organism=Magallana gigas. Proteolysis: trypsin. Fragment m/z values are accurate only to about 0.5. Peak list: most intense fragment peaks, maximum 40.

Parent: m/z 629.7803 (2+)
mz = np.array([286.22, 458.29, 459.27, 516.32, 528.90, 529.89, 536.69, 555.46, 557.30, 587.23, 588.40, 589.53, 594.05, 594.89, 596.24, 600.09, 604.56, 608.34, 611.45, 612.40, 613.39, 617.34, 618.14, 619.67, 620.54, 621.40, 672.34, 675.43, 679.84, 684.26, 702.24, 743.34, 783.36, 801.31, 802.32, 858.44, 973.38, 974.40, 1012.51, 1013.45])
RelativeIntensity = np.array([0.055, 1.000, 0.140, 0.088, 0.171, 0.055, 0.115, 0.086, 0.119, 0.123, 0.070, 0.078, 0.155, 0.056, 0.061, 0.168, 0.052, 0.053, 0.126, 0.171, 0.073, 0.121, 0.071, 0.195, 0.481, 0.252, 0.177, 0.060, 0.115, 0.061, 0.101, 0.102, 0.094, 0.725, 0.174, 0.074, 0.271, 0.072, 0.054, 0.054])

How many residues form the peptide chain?
Peptide length = 12 residues.

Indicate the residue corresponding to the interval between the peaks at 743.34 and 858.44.
The gap comes to 115.10. The residue that fits is aspartate (D), residue mass 115.03.

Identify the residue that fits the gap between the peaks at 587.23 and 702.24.
The residue mass of aspartate (D) is 115.03, which matches the gap of 115.01.

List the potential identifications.
DAVDDADVPADR
Reliability: 99%
Alternatives: none close

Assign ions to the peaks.
458.29 is y4+, 801.31 is b8+, 620.54 is parent-H2O++, 973.38 is y9+, 672.34 is y6+, 802.32 is b8+ isotope, 459.27 is y4+ isotope, 587.23 is b6+, 557.30 is y5+, 536.69 is y10++, 743.34 is y7+, 702.24 is b7+, 783.36 is b8-H2O+, 516.32 is b5+, 858.44 is y8+, 974.40 is y9+ isotope, 684.26 is b7-H2O+, 286.22 is b3+

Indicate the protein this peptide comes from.
Eukaryotic translation initiation factor 4H (A0A8W8KDY7), residues 267 to 278; it is shared, with other genes numbering 2.

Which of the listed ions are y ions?
y4, y5, y6, y7, y8, y9 and y10.

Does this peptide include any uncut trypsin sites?
None.